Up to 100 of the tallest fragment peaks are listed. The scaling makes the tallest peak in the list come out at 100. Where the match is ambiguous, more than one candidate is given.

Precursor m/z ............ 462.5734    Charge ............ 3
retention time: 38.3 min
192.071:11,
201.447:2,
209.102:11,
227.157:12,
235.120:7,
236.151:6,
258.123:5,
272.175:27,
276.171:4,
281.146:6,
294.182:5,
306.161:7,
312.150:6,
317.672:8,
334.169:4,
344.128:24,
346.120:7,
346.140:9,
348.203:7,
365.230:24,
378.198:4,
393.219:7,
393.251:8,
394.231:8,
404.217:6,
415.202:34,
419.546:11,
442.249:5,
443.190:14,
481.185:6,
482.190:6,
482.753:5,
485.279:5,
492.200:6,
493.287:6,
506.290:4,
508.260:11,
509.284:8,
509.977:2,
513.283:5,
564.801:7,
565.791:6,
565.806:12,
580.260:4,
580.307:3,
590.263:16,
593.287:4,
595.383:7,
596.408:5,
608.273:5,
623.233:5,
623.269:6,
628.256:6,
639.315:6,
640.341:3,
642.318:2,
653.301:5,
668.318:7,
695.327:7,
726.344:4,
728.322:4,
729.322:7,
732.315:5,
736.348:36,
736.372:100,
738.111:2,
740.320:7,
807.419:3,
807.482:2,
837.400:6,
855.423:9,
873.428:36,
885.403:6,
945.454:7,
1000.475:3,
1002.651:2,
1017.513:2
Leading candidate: AWLAAHPMDVFK (99%)
PTMs: none
Molecular formula: C66H96N16O15S
Theoretical neutral mass: 1384.6962 Da
Error: +1.6 ppm
Bond coverage: 8 of 11
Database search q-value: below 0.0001
From protein: Phosphatidylglycerol--prolipoprotein diacylglyceryl transferase (lgt, B8GZV6)
Organism: Caulobacter vibrioides
Observed mass: 1384.698 Da
Residues whose order the peaks leave open: A1-W2, M8-D9, F11-K12
Fragment assignments: 736.372 -> y6, 873.428 -> y7, 344.128 -> internal-PMD, 590.263 -> internal-PMDVF, 508.260 -> y9++, 855.423 -> y7-H2O, 393.251 -> y3, 564.801 -> y10++, 481.185 -> internal-HPMD, 639.315 -> y5, 513.283 -> b5, 258.123 -> b2, 294.182 -> y2, 442.249 -> b4, 276.171 -> y2-H2O

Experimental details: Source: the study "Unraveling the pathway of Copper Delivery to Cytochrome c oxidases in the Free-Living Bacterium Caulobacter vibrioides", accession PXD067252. The sample comes from Caulobacter vibrioides NA1000. Conditions of this sample: strain: NA1000; material: whole cells. The protease used was trypsin. Mass spectrometer used: timsTOF Pro.